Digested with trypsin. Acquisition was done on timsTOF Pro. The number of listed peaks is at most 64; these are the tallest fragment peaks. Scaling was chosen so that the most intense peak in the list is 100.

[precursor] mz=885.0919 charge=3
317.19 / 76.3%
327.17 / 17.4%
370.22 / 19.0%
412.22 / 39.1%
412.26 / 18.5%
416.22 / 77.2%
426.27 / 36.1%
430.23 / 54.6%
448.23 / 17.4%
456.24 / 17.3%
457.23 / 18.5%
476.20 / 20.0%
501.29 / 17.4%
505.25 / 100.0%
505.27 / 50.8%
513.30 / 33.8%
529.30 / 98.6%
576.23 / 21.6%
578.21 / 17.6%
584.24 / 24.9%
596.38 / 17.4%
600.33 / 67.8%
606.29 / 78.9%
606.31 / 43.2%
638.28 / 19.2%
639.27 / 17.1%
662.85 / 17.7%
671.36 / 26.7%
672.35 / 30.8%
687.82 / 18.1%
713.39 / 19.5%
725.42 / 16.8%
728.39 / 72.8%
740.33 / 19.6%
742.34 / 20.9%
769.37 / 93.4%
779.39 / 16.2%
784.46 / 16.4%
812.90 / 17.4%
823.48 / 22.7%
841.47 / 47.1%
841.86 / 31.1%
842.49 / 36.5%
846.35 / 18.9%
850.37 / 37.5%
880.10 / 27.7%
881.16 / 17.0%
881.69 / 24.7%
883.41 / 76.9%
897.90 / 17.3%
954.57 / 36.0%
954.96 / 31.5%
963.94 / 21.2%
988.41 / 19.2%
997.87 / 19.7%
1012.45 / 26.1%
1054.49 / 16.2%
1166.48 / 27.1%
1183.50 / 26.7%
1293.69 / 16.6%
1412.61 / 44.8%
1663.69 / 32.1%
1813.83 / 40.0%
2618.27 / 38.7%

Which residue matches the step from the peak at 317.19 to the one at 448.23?
That is a gap of 131.04, so it matches methionine (M) (residue mass 131.04).

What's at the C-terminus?
Arginine, i.e. R.

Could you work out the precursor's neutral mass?
Subtract 1.00728 from the m/z and multiply the result by 3: 2652.254 Da.

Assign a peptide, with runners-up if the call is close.
AVSSAIAQLLSEATQGNENYTGMAAR (firm)

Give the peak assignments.
317.19 y3
327.17 b4-H2O
416.22 b5
426.27 IAQL internal
448.23 y4
505.25 y5
529.30 b6
600.33 b7
606.29 y6
728.39 b8
742.34 y14++
769.37 y7
823.48 b9-H2O
841.47 b9
841.86 y16-NH3++
850.37 y16++
883.41 y8
897.90 y17-H2O++
954.57 b10
954.96 y18-NH3++
1012.45 y9
1054.49 y20-NH3++
1166.48 y11-NH3
1183.50 y11
1412.61 y13

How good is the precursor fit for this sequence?
Computed m/z 885.1011, giving -10.3 ppm error.

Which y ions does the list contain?
y3, y4, y5, y6, y7, y8, y9, y11, y13, y14 and y16.